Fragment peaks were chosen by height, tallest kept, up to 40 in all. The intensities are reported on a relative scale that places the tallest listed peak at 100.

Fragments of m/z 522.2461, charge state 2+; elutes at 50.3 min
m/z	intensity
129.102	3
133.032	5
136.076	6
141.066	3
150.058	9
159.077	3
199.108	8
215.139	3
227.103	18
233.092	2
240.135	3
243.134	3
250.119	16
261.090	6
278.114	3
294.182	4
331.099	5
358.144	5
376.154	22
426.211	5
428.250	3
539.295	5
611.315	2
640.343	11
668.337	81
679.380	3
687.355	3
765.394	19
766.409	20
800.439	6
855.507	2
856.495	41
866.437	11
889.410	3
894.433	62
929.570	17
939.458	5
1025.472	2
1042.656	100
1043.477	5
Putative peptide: GPDRLEPEM, probability 99%
Mods: none
Molecular formula: C43H70N12O16S
Calculated monoisotopic mass: 1042.4753 Da
Mass error: +2.2 ppm
Protein match: NGFI-A-binding protein 2 (NAB2, Q15742)
Position in protein: 233-241
Taxon: Homo sapiens
Neutral mass: 1042.478 Da
Identified fragments: 150.058 = y(1), 199.108 = int. EP-CO, 215.139 = int. LE-CO, 227.103 = int. EP, 243.134 = int. LE, 261.090 = y(2)-H2O, 358.144 = y(3)-H2O, 376.154 = y(3), 426.211 = b(4), 539.295 = b(5), 611.315 = int. PDRLE, 640.343 = a(6), 668.337 = b(6), 765.394 = b(7), 866.437 = a(8), 889.410 = y(7), 894.433 = b(8)

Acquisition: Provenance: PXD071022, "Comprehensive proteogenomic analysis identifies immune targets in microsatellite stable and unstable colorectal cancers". Biological source: Homo sapiens. HLA class I immunopeptidomics of primary colorectal tumours was combined with matched RNA-seq. The aim was to find tumour-associated and aberrantly expressed tumour-specific antigens, and to test whether microsatellite-stable tumours are antigen poor compared with microsatellite-unstable ones. Each tumour gave one immunoprecipitation, injected twice. Sample details: material: primary tumor tissue (large intestine); clinical group: colorectal adenocarcinoma; extract: HLA class I peptides (W6/32 immunoprecipitation). No protease step here; the peptides were measured undigested. Data acquired on Orbitrap Ascend.